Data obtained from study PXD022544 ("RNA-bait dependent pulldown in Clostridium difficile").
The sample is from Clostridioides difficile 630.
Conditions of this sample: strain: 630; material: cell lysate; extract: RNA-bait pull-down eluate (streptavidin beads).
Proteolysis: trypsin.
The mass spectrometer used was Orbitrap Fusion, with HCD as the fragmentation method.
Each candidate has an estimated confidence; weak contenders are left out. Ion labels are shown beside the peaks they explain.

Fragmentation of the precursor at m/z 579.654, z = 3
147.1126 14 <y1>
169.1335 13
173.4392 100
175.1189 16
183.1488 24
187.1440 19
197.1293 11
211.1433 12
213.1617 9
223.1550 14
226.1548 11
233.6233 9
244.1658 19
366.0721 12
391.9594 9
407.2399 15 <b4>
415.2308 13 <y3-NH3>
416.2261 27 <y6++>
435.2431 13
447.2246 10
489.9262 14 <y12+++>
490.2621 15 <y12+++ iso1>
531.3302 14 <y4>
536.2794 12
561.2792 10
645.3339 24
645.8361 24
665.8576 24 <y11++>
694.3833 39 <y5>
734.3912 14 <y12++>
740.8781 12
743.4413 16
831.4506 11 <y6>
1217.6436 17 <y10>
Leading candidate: LGVHIADVTHYVREK (high, 99%)
Formula: C78H125N23O22
Share of listed intensity explained: 35%
Bonds covered: 7 of 14
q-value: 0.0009
From protein: Ribonuclease R (rnr, Q185A2)
Species: Clostridioides difficile